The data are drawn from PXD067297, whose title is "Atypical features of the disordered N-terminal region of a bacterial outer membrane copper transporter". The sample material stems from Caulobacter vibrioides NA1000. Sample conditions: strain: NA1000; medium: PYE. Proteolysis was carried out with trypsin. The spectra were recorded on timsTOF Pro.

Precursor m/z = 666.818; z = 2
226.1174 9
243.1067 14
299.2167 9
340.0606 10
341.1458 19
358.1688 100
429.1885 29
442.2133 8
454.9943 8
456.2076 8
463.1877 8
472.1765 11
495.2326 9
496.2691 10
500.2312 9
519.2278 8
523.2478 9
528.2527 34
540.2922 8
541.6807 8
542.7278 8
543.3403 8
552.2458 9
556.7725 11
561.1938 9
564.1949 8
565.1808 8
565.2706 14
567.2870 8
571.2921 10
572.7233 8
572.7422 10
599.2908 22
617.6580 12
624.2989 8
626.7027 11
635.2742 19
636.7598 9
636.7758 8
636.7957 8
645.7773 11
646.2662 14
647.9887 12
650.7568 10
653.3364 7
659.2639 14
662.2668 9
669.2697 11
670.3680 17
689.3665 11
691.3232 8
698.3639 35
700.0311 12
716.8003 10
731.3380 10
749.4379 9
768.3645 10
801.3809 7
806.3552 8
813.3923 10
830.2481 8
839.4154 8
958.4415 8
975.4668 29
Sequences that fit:
#1 NQWVAVGGYPGAN - 0.99
PTMs: none
Chemical formula: C60H85N17O18
Theoretical neutral mass: 1331.6258 Da
Explained intensity: 42%
Bond coverage: 6 of 12
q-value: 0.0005
Species: Caulobacter vibrioides
Order taken from the database: N1-Q2, G7-Y9, P10-N13
Peak assignments:
226.1174 9 internal PGA
243.1067 14 b2
299.2167 9 unknown
340.0606 10 unknown
341.1458 19 y4-NH3
358.1688 100 y4
429.1885 29 b3
442.2133 8 unknown
454.9943 8 unknown
456.2076 8 unknown
463.1877 8 unknown
472.1765 11 unknown
495.2326 9 unknown
496.2691 10 unknown
500.2312 9 unknown
519.2278 8 unknown
523.2478 9 unknown
528.2527 34 b4
540.2922 8 unknown
541.6807 8 unknown
542.7278 8 unknown
543.3403 8 unknown
552.2458 9 unknown
556.7725 11 unknown
561.1938 9 unknown
564.1949 8 unknown
565.1808 8 unknown
565.2706 14 unknown
567.2870 8 unknown
571.2921 10 a5
572.7233 8 unknown
572.7422 10 unknown
599.2908 22 b5
617.6580 12 unknown
624.2989 8 unknown
626.7027 11 unknown
635.2742 19 y7
636.7598 9 unknown
636.7758 8 unknown
636.7957 8 unknown
645.7773 11 unknown
646.2662 14 unknown
647.9887 12 unknown
650.7568 10 unknown
653.3364 7 unknown
659.2639 14 unknown
662.2668 9 unknown
669.2697 11 unknown
670.3680 17 a6
689.3665 11 unknown
691.3232 8 unknown
698.3639 35 b6
700.0311 12 unknown
716.8003 10 unknown
731.3380 10 unknown
749.4379 9 unknown
768.3645 10 unknown
801.3809 7 unknown
806.3552 8 unknown
813.3923 10 unknown
830.2481 8 unknown
839.4154 8 unknown
958.4415 8 b9-NH3
975.4668 29 b9